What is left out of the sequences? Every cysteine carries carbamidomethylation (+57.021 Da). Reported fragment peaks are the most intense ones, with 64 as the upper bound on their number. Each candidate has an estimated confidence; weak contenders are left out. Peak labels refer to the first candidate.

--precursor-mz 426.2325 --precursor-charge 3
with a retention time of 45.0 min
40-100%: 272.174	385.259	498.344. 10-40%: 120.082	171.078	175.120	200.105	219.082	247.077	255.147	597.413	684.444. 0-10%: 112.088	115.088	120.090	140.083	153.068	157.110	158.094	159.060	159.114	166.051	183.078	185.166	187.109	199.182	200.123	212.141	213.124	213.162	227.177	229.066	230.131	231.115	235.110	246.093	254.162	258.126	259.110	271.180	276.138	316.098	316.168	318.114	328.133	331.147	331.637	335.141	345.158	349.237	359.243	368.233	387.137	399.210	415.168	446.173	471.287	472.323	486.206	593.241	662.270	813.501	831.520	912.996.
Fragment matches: y1 +R (175.12), y2 +P (272.17), y3 +L (385.26), y4 +L (498.34), y5 +V (597.41), y6 +S (684.44), y7 +F (831.52), b2 +N[+0.9840]M (247.08), b3 +A (318.11), b4 +Q (446.17), b5 +F (593.24), y1-18 (157.11), y1-17 (158.09), y2-18 (254.16), y2-17 (255.15), y3-17 (368.23), y7-18 (813.50), y8-18^2+ (471.29), b2-18 (229.07), b6-18 (662.27), a2 (219.08), internal SV-28 (159.11), internal VL-28 (185.17), internal SV (187.11), internal LL-28 (199.18), internal AQ (200.11), internal VL (213.16), internal LL (227.18), internal FS (235.11), internal QF (276.14), internal MAQ (331.15), R-17 immonium (112.09), F immonium (120.08)
Assignment: N[+0.9840]MAQFSVLLPR
Probability: 99%
Modified residues: deamidation on N1; Calculated monoisotopic mass: 1275.6645 Da; Precursor mass error: +8.7 ppm; Bonds covered: 9 of 10; Protein match: S-methyl-5'-thioadenosine phosphorylase (MTAP, Q13126); Protein positions: 272-282; Protein's organism: Homo sapiens; Precursor neutral mass: 1275.676 Da; Order not fixed by the main ion series: N1-M2

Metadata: Organism(s): Homo sapiens. The peptides come from proteins digested with trypsin. The method of fragmentation was HCD.